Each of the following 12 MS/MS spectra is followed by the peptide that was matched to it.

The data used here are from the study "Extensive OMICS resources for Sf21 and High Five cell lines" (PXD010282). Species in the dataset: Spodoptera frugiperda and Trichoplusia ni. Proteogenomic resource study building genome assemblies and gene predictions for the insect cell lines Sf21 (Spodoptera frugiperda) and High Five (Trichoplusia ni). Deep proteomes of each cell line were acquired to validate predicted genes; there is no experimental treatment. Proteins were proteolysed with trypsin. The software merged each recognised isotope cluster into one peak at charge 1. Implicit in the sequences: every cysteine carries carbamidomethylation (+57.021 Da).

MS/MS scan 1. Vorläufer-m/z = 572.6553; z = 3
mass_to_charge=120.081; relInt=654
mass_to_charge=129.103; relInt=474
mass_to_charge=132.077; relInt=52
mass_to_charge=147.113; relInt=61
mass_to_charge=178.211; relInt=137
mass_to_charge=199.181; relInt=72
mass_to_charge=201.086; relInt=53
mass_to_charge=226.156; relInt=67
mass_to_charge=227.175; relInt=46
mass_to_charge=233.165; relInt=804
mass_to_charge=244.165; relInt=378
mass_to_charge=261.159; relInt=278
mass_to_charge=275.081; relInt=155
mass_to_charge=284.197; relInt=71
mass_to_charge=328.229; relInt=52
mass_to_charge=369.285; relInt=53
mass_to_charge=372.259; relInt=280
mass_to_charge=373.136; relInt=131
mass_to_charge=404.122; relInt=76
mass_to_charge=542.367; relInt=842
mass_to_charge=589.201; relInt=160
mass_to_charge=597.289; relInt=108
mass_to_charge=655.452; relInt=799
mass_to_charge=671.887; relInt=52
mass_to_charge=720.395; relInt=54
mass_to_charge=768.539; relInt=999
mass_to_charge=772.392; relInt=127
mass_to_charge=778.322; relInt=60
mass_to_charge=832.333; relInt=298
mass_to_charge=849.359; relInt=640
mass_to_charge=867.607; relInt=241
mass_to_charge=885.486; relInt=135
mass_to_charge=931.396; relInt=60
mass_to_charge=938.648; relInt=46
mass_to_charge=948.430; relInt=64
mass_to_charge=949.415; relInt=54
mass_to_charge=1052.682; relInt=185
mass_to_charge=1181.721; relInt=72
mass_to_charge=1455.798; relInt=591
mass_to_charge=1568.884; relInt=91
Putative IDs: {"FLNCENAVLLGIKPK": "99%"}
Calculated monoisotopic mass: 1714.9440 Da
Explained intensity: 88%
Bond coverage: 12 of 14
Assignments:
120.081  imm(F)
129.103  y(1)-H2O
147.113  y(1)
199.181  int. LL-CO
226.156  y(2)-H2O
227.175  int. LL
233.165  a(2)
244.165  y(2)
261.159  b(2)
275.081  int. NC
284.197  int. AVL
328.229  y(6) 2+
372.259  y(3)
404.122  int. NCE
542.367  y(5)
655.452  y(6)
768.539  y(7)
778.322  b(6)
832.333  b(7)-NH3
849.359  b(7)
867.607  y(8)
931.396  b(8)-NH3
938.648  y(9)
948.430  b(8)
1052.682  y(10)
1181.721  y(11)
1455.798  y(13)
1568.884  y(14)

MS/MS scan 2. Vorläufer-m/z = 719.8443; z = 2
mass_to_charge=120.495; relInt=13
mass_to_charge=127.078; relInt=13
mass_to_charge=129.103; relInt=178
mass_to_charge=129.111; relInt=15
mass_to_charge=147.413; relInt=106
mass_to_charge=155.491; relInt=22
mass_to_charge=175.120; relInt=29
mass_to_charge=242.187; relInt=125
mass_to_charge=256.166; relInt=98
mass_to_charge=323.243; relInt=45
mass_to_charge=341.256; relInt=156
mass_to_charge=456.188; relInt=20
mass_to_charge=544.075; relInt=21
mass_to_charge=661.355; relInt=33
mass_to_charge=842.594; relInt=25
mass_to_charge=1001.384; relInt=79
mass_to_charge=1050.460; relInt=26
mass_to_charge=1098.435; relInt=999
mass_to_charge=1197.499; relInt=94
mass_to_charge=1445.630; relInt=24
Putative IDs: {"LKVPCDEVCYR": "90%"}
Calculated monoisotopic mass: 1437.6745 Da
Explained intensity: 72%
Bond coverage: 4 of 10
Assignments:
175.120  y(1)
242.187  b(2)
323.243  b(3)-H2O
341.256  b(3)
1001.384  y(7)
1098.435  y(8)
1197.499  y(9)

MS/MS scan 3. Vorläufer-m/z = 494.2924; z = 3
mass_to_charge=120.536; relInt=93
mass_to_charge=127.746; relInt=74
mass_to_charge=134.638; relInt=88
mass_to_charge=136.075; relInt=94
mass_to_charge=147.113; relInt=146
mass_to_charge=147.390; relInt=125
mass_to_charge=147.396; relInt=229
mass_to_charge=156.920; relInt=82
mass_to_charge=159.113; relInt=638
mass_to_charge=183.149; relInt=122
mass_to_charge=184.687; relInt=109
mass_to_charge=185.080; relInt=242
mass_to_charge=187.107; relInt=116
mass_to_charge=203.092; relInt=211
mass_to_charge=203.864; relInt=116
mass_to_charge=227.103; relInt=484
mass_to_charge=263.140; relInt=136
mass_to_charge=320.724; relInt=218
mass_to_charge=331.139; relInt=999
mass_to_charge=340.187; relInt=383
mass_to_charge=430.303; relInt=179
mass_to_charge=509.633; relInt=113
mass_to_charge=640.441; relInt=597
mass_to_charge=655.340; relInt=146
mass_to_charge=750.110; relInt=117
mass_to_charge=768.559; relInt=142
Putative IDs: {"SVPELLSDPIALVK": "90%"}
Calculated monoisotopic mass: 1479.8548 Da
Explained intensity: 38%
Bond coverage: 4 of 13
Assignments:
147.113  y(1)
159.113  a(2)
187.107  b(2)
320.724  y(6) 2+
340.187  int. PEL
430.303  y(4)
640.441  y(6)

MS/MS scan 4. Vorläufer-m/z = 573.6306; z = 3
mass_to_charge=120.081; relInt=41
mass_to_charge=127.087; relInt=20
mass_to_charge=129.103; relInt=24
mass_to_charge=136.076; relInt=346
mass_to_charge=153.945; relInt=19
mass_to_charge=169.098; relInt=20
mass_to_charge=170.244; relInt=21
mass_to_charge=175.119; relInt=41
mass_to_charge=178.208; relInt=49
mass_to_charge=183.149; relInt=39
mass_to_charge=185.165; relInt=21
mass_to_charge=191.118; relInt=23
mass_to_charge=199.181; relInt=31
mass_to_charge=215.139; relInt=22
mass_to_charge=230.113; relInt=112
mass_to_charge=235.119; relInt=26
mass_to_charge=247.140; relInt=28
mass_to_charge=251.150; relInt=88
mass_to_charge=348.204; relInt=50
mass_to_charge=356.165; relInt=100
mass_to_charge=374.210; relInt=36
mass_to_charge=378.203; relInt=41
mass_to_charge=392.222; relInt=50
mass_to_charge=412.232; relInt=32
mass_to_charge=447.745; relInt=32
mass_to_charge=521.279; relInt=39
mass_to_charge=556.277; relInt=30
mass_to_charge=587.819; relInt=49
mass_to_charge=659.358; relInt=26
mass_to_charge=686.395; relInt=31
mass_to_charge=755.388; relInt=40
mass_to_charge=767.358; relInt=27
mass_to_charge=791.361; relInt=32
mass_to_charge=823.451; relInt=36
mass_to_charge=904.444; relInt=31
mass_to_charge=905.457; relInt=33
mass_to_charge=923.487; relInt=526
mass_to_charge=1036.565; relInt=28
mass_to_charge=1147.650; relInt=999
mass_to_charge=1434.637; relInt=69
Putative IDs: {"DGYPIHLPAPHFQAR": "90%"}
Calculated monoisotopic mass: 1717.8689 Da
Explained intensity: 36%
Bond coverage: 6 of 14
Assignments:
120.081  imm(F)
136.076  imm(Y)
175.119  y(1)
348.204  int. PIH
374.210  y(3)
378.203  y(6) 2+
521.279  y(4)
755.388  y(6)
923.487  y(8)
1036.565  y(9)

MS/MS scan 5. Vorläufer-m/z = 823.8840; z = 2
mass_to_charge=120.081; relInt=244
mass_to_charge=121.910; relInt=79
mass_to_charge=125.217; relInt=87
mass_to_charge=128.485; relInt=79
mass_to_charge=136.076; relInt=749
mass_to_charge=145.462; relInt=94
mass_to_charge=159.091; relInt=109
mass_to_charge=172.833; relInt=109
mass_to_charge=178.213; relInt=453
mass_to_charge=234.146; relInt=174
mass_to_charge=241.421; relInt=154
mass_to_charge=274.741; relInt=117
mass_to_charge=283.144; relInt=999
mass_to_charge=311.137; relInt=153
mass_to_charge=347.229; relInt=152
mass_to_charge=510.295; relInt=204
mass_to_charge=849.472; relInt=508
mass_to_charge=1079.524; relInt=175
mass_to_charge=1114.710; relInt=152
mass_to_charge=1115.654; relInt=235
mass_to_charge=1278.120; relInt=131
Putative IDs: {"YFEQDDPELYLSK": "99%"}
Calculated monoisotopic mass: 1645.7512 Da
Explained intensity: 65%
Bond coverage: 6 of 12
Assignments:
120.081  imm(F)
136.076  imm(Y)
234.146  y(2)
283.144  a(2)
311.137  b(2)
347.229  y(3)
510.295  y(4)
849.472  y(7)
1079.524  y(9)

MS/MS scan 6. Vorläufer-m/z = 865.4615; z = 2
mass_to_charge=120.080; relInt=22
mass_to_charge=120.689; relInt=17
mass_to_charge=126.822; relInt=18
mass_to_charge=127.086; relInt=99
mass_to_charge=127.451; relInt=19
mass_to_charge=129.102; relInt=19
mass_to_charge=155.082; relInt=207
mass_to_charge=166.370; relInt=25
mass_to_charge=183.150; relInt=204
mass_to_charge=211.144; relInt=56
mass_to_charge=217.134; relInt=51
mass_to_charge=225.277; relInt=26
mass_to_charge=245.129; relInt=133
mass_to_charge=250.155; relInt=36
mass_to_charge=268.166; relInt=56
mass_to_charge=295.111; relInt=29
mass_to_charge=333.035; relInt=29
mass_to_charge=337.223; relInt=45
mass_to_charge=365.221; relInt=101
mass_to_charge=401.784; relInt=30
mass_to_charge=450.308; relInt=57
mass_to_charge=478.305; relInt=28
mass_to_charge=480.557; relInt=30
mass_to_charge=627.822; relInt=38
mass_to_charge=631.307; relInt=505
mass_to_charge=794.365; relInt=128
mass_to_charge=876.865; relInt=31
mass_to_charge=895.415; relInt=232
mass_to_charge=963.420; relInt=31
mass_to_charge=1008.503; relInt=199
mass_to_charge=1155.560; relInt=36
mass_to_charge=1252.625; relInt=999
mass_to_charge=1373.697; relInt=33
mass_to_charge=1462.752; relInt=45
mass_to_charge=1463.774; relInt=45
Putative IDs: {"GPLPIPFITYPNSGEK": "99%"}
Calculated monoisotopic mass: 1728.9087 Da
Explained intensity: 89%
Bond coverage: 9 of 15
Assignments:
120.080  imm(F)
127.086  a(2)
129.102  y(1)-H2O
155.082  b(2)
183.150  int. PL-CO
211.144  int. PL
217.134  int. PF-CO
245.129  int. PF
250.155  b(3)-H2O
268.166  b(3)
337.223  a(4)
365.221  b(4)
450.308  a(5)
478.305  b(5)
631.307  y(6)
794.365  y(7)
895.415  y(8)
1008.503  y(9)
1155.560  y(10)
1252.625  y(11)
1462.752  y(13)

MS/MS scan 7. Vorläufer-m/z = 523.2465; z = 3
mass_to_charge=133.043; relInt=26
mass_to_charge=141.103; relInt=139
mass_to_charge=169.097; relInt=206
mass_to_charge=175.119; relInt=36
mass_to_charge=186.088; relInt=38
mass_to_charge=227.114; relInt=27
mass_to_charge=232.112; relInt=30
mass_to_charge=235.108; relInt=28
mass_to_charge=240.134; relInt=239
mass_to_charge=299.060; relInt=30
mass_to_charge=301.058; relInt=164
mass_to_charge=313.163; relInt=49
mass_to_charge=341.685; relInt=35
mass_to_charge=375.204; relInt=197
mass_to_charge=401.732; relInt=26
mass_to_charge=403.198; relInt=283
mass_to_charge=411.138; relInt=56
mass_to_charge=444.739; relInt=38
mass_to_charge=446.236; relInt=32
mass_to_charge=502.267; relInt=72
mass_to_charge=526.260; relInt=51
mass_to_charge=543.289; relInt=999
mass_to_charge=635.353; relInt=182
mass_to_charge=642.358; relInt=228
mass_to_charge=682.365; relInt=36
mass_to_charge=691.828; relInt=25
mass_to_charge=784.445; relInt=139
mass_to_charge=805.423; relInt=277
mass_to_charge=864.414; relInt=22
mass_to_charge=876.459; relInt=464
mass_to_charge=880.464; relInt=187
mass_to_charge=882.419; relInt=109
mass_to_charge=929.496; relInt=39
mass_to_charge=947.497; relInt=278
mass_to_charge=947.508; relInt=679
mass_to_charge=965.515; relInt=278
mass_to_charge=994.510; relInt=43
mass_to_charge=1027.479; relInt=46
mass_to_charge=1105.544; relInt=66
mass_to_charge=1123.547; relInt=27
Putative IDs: {"ANCVENPTHQEIR": "90%"}
Calculated monoisotopic mass: 1566.7209 Da
Explained intensity: 9%
Bond coverage: 6 of 12
Assignments:
133.043  imm(C(cam))
175.119  y(1)
186.088  b(2)
341.685  y(5) 2+
682.365  y(5)
691.828  y(11) 2+
880.464  y(7)
994.510  y(8)
1105.544  y(9)-H2O
1123.547  y(9)

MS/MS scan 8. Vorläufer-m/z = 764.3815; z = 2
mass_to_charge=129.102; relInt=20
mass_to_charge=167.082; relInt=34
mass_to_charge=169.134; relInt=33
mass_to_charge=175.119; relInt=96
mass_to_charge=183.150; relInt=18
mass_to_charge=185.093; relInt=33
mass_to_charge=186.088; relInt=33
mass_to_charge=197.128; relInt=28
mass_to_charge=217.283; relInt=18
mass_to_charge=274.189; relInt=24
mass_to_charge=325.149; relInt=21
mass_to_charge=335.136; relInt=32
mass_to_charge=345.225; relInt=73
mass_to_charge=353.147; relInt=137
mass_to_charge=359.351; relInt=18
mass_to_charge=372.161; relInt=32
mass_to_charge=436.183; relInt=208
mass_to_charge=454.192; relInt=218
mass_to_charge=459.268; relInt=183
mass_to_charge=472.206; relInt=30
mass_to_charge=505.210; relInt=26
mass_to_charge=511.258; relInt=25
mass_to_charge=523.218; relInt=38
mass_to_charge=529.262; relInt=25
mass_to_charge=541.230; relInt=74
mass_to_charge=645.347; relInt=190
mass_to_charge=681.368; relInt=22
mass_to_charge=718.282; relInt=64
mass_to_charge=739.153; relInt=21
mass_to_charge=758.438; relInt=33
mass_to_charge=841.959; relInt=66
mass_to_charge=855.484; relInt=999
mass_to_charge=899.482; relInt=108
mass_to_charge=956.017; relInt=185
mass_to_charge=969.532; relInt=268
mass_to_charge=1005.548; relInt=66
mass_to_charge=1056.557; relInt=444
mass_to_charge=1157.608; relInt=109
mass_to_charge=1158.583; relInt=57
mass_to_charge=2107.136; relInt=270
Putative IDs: {"[Gln->pyro-Glu]-QGTTTSNPLWNAVR": "99%"}
Calculated monoisotopic mass: 1526.7478 Da
Explained intensity: 67%
Bond coverage: 10 of 13
Assignments:
175.119  y(1)
186.088  int. NA
274.189  y(2)
345.225  y(3)
353.147  b(4)-H2O
454.192  b(5)-H2O
459.268  y(4)
472.206  b(5)
541.230  b(6)-H2O
645.347  y(5)
681.368  int. PLWNAV
758.438  y(6)
855.484  y(7)
969.532  y(8)
1056.557  y(9)
1157.608  y(10)

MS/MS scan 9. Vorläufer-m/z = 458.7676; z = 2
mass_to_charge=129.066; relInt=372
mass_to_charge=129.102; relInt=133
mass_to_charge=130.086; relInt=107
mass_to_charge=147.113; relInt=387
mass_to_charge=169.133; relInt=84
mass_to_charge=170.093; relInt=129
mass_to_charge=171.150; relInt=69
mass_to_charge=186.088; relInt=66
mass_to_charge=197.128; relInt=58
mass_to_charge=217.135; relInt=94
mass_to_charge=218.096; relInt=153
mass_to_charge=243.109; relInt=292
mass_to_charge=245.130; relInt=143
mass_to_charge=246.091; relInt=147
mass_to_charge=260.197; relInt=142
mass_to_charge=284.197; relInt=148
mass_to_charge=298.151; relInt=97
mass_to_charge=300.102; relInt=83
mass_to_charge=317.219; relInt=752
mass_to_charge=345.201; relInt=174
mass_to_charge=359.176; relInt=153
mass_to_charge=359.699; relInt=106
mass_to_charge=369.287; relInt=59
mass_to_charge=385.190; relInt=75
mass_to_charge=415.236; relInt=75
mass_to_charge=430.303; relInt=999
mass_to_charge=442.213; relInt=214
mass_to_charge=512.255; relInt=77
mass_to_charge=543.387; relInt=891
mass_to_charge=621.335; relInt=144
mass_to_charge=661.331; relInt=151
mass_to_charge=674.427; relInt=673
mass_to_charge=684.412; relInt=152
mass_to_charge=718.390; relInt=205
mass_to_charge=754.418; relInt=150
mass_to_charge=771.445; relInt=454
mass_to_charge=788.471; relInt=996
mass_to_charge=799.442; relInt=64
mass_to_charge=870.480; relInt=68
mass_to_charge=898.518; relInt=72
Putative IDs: {"GANMLLGLK": "99%"}
Calculated monoisotopic mass: 915.5212 Da
Explained intensity: 76%
Bond coverage: 7 of 8
Assignments:
129.066  b(2)
129.102  y(1)-H2O
130.086  y(1)-NH3
147.113  y(1)
186.088  int. AN
217.135  int. ML-CO
218.096  int. NM-CO
243.109  b(3)
245.130  int. ML
246.091  int. NM
260.197  y(2)
284.197  int. LLG
317.219  y(3)
359.176  int. NML
415.236  int. MLLG
430.303  y(4)
543.387  y(5)
674.427  y(6)
771.445  y(7)-NH3
788.471  y(7)

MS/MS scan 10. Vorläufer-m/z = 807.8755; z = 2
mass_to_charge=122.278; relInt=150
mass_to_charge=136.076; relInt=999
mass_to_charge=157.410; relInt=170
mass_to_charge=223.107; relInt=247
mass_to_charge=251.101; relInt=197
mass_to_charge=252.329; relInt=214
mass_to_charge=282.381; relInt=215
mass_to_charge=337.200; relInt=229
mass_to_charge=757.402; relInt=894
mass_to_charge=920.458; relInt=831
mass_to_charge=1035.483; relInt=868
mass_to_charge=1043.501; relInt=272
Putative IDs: {"YSTDIDYPTHFQK": "90%"}
Calculated monoisotopic mass: 1613.7362 Da
Explained intensity: 76%
Bond coverage: 4 of 12
Assignments:
136.076  imm(Y)
223.107  a(2)
251.101  b(2)
757.402  y(6)
920.458  y(7)
1035.483  y(8)

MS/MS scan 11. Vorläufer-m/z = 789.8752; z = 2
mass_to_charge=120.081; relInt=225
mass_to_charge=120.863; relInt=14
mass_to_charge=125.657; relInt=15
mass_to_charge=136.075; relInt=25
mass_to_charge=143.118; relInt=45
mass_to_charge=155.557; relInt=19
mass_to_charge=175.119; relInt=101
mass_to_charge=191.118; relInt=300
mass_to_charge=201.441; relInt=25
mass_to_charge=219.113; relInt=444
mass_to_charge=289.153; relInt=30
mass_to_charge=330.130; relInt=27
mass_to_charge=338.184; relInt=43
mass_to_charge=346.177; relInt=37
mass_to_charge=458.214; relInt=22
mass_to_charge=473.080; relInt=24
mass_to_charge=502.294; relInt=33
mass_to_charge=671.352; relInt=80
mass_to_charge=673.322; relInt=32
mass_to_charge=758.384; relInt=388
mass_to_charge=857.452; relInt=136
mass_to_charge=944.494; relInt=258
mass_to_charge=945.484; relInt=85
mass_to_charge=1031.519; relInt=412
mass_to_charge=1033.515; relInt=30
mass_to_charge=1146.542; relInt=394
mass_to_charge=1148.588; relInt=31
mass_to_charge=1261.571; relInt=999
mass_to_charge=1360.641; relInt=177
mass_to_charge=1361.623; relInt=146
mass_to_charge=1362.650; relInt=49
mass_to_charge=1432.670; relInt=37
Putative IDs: {"FAVDDSSVSGYIYR": "99%"}
Calculated monoisotopic mass: 1577.7362 Da
Explained intensity: 86%
Bond coverage: 10 of 13
Assignments:
120.081  imm(F)
136.075  imm(Y)
175.119  y(1)
191.118  a(2)
219.113  b(2)
330.130  int. VDD
338.184  y(2)
671.352  y(5)
758.384  y(6)
857.452  y(7)
944.494  y(8)
1031.519  y(9)
1146.542  y(10)
1261.571  y(11)
1360.641  y(12)

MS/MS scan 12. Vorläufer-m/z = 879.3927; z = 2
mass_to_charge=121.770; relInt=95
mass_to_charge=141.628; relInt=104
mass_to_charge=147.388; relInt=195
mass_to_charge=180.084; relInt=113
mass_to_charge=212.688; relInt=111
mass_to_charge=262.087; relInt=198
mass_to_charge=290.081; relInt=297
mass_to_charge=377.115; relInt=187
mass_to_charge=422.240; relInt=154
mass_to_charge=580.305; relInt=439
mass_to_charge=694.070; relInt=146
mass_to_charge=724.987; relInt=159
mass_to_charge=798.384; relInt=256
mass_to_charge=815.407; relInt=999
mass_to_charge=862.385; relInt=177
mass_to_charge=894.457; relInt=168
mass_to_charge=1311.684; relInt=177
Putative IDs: {"CESASSNQNSISAFQK": "90%"}
Calculated monoisotopic mass: 1756.7686 Da
Explained intensity: 36%
Bond coverage: 5 of 15
Assignments:
262.087  a(2)
290.081  b(2)
377.115  b(3)
422.240  y(3)
580.305  y(5)
894.457  y(8)